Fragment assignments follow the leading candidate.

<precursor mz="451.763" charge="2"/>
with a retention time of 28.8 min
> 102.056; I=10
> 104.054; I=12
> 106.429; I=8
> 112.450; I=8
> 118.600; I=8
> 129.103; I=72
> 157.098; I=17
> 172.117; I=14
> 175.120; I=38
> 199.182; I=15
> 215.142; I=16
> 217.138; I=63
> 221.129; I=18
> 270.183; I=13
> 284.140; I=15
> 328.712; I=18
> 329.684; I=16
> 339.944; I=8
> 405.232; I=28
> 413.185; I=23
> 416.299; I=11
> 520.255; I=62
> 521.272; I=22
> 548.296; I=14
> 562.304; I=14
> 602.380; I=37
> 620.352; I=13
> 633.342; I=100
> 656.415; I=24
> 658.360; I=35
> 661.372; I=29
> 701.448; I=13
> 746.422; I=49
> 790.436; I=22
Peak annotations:
immonium M	104.054
a(2)	129.103
b(2)	157.098
y(1)	175.120
b(3)	270.183
y(3)	405.232
y(4)	520.255
y(5)	633.342
y(6)	746.422
Rank 1: GVILDMVR
Est. probability: 99%
Calculated mass: 901.5055 Da; Share of listed intensity explained: 45%; Bonds covered: 5 of 7

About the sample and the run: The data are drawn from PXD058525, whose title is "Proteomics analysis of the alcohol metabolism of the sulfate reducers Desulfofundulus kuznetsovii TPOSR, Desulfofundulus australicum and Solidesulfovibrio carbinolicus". Sample details: material: cells; genotype: wild type; treatment: electron donor: methanol; dose: 20 mM; medium: sulfate basal medium with cobalt and vitamin B12; time: mid-exponential phase. enzyme=trypsin. Mass spectrometer Orbitrap Exploris 480, fragmentation HCD.